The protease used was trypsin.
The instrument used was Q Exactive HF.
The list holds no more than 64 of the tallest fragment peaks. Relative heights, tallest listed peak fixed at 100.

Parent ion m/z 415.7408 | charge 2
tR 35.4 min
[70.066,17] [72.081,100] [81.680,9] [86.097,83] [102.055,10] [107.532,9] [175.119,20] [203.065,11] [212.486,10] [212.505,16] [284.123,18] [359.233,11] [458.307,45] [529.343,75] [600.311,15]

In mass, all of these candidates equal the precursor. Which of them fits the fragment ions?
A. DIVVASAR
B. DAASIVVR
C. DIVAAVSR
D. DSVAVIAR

DSVAVIAR, labeled D. How many b and y ions match? 1 for A, 1 for B, 1 for C and 4 for D.

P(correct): 99%
Fragment ions:
* 175.12 = y(1)
* 458.31 = y(4)
* 529.34 = y(5)
* 203.07 = b(2)
* 284.12 = b(3)-H2O
* 72.08 = imm V
* 86.10 = imm L/I